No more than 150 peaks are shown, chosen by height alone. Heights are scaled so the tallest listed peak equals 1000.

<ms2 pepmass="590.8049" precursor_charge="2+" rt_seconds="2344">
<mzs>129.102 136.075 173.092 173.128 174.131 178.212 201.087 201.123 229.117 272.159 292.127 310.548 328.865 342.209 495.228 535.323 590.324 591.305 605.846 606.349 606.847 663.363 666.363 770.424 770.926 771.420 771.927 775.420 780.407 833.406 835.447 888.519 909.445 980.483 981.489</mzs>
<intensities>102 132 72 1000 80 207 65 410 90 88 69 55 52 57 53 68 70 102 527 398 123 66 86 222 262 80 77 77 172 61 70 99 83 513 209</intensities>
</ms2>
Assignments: 129.102 y(1)-18, 173.092 internal AE-28, 173.128 a(2), 174.131 a(2) 13C, 201.087 internal AE, 201.123 b(2), 272.159 b(3), 535.323 y(5), 666.363 y(6), 780.407 y(7), 909.445 y(8), 980.483 y(9), 981.489 y(9) 13C
Proposed peptide: TVAENMGFALK
Probability: 99%
Elemental formula: C52H85N13O16S
Theoretical neutral mass: 1179.5958 Da
Error: -0.5 ppm
Backbone bonds with an ion: 5 of 10
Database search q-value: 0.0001
Organism: Mycolicibacterium smegmatis
Stretches of unproven order: T1-V2, G7-K11

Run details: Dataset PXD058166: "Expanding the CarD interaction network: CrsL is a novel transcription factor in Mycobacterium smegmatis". The sample was obtained from Mycolicibacterium smegmatis. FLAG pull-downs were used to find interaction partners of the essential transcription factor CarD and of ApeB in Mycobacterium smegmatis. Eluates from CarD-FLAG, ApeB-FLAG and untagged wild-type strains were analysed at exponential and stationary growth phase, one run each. Sample conditions: material: cells; genotype: ApeB-FLAG; treatment: anhydrotetracycline induction; dose: 10 ng/mL anhydrotetracycline; time: stationary phase (24 h); medium: Middlebrook 7H9 with 0.2% glycerol and 0.05% Tween 80; extract: anti-FLAG immunoprecipitation eluate. Proteins were digested with trypsin. Note that the data were acquired on Orbitrap Fusion Lumos with HCD fragmentation.